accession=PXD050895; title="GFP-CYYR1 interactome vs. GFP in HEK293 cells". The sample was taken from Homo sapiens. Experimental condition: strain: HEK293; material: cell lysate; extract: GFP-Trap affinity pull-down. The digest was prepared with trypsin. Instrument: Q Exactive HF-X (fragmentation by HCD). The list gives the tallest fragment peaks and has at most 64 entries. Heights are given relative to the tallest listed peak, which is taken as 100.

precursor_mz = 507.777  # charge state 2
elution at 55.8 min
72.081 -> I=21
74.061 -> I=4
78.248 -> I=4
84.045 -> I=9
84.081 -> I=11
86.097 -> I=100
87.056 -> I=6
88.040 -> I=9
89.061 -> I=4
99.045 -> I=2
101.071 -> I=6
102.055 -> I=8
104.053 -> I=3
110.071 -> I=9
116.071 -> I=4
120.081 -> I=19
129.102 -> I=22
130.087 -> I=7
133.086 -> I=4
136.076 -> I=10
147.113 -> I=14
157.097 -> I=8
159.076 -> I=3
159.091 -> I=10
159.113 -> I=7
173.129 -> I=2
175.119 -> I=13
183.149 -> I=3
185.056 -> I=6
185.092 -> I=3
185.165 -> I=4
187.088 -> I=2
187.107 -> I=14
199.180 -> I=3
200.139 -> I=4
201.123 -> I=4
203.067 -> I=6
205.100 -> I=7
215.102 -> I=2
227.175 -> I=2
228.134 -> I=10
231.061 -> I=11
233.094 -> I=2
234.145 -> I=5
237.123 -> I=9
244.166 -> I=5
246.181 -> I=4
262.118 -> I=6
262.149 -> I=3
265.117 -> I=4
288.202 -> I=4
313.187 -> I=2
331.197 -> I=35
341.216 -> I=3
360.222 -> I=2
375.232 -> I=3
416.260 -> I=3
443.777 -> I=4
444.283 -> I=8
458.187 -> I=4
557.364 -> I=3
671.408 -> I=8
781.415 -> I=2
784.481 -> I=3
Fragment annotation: 147.11 (y1), 234.15 (y2), 331.20 (y3), 444.28 (y4), 557.36 (y5), 671.41 (y6), 784.48 (y7), 231.06 (b2), 458.19 (b4), 781.42 (b7), 129.10 (y1-H2O), 130.09 (y1-NH3), 313.19 (y3-H2O), 88.04 (a1), 203.07 (a2), 157.10 (PS-CO internal), 185.09 (PS internal), 199.18 (LL-CO internal), 200.14 (IN-CO internal), 227.18 (LL internal), 228.13 (IN internal), 341.22 (INL internal), 84.08 (immonium K-NH3), 86.10 (immonium L/I), 87.06 (immonium N)
Call: DDINLLPSK
Reliability: 0.99
Elemental formula: C44H75N11O16; Matched intensity: 55%; Bonds covered: 7 of 8; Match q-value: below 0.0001; From protein: Targeting protein for Xklp2 (TPX2, Q9ULW0); Observed mass: 1013.539 Da; Order not shown by the fragments: none